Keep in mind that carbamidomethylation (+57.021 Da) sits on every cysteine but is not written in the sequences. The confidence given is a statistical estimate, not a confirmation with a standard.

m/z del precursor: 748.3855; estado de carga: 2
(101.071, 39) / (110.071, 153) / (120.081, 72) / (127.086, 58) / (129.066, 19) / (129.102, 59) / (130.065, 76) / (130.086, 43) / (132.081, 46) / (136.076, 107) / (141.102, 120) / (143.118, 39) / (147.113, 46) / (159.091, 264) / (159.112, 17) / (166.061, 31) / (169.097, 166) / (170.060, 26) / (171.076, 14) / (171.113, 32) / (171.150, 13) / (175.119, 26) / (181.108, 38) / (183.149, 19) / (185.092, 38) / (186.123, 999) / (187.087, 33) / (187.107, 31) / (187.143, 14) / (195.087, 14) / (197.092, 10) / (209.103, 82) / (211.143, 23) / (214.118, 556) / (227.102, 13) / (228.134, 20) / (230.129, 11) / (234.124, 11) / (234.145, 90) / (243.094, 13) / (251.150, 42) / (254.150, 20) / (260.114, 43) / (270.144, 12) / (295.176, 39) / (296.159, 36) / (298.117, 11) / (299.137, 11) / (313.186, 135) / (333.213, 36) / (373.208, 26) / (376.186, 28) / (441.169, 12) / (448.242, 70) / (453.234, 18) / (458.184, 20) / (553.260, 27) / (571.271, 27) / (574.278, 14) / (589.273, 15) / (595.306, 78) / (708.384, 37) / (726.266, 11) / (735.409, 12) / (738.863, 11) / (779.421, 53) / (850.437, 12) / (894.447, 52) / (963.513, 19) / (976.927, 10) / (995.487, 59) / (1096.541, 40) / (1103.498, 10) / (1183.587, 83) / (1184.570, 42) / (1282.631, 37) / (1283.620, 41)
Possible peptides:
  DVVSTTNALFDVSK (confidence 0.90)
Calculated mass: 1494.7566 Da | Precursor error: -0.1 ppm | Bonds covered: 7 of 13 | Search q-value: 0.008 | Observed mass: 1494.756 Da | Residues whose order the peaks leave open: D1-N7
Peak identities:
y2	234.145
y5	595.306
imm(F)	120.081
y4	448.242
y1-H2O	129.102
y7	779.421
y1	147.113
y1-NH3	130.086
y6	708.384
y3	333.213
b3-H2O	296.159
a2	187.107
b2-H2O	197.092

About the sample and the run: Digestion of the proteins employed trypsin. MS used: Q Exactive. The software merged each recognised isotope cluster into one peak at charge 1.